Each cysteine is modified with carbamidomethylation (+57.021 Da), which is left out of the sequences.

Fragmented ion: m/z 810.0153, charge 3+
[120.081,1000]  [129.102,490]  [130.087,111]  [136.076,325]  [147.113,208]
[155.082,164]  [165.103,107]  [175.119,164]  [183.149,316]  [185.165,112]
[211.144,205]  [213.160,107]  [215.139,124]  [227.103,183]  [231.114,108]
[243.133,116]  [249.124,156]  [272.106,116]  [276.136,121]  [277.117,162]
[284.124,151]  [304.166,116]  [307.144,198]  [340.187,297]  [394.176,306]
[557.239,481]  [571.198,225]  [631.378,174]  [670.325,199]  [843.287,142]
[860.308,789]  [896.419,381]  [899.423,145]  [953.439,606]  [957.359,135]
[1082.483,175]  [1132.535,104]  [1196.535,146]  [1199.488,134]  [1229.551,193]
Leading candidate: CKPDDEN(deam)PLEFEGPEIYSCK (0.90)
Monoisotopic mass: 2427.0246 Da
Error: -0.2 ppm
Explained intensity: 83%
Backbone bonds with an ion: 11 of 19
Taxon: Spodoptera frugiperda
Precursor neutral mass: 2427.024 Da
Order not fixed by the main ion series: C1-N7, L9-E10, P14-E15
Fragment assignments: [(147.113, "y1"), (307.144, "y2"), (394.176, "y3"), (557.239, "y4"), (670.325, "y5"), (896.419, "y7"), (953.439, "y8"), (1082.483, "y9"), (1229.551, "y10"), (860.308, "b7"), (957.359, "b8"), (1199.488, "b10"), (129.102, "y1-H2O"), (130.087, "y1-NH3"), (272.106, "b2-NH3"), (843.287, "b7-NH3"), (155.082, "internal GP"), (183.149, "internal PL-CO"), (211.144, "internal PL"), (215.139, "internal LE-CO"), (227.103, "internal PE"), (243.133, "internal LE"), (249.124, "internal EF-CO"), (277.117, "internal EF"), (284.124, "internal EGP"), (340.187, "internal PLE"), (120.081, "immonium F"), (136.076, "immonium Y")]

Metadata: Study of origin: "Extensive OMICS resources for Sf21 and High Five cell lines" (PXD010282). The study covers Spodoptera frugiperda and Trichoplusia ni. The protein sample was treated with trypsin for digestion. Where isotope peaks gave a fragment's charge, it was converted to its singly charged m/z.